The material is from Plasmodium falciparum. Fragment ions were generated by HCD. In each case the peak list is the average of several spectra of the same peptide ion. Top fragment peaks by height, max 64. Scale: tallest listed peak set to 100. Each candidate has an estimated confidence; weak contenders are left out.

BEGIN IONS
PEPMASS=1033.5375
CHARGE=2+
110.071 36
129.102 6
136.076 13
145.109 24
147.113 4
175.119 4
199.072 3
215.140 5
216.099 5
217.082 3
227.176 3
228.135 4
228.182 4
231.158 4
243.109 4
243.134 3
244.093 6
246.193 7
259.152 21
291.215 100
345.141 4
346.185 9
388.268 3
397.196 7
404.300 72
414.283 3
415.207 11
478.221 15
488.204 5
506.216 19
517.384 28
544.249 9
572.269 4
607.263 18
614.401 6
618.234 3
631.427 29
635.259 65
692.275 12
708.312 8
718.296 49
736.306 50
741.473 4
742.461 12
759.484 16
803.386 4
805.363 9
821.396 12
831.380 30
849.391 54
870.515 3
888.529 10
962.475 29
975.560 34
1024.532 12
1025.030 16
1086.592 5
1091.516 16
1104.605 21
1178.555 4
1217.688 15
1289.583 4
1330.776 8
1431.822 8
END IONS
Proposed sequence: (itraq4)-NSC(cam)ETLLESEQNLLK(itraq4) (near certain, 99%)
Mods: an iTRAQ 4-plex tag on the N-terminus, carbamidomethylation on C3 and an iTRAQ 4-plex tag on K15 | Calculated monoisotopic mass: 2065.0605 Da | Bond coverage: 14 of 14 | Order not shown by the fragments: none
Annotation: tag ion (145.109) | internal ES-H2O (199.072) | internal TL (215.140) | internal ES (217.082) | internal LL (227.176) | internal NL (228.135) | a1 (231.158) | internal QN (243.109) | internal LE (243.134) | b1 (259.152) | y1 (291.215) | internal SEQ (345.141) | b2 (346.185) | y2 (404.300) | a3 (478.221) | b3-H2O (488.204) | b3 (506.216) | y3 (517.384) | a4 (607.263) | y4-NH3 (614.401) | b4-NH3 (618.234) | y4 (631.427) | b4 (635.259) | a5 (708.312) | b5-H2O (718.296) | b5 (736.306) | y5-NH3 (742.461) | y5 (759.484) | a6 (821.396) | b6-H2O (831.380) | b6 (849.391) | y6-H2O (870.515) | y6 (888.529) | b7 (962.475) | y7 (975.560) | precursor-H2O^2+ (1024.532) | precursor-NH3^2+ (1025.030) | y8-H2O (1086.592) | b8 (1091.516) | y8 (1104.605) | b9 (1178.555) | y9 (1217.688) | b10-H2O (1289.583) | y10 (1330.776) | y11 (1431.822)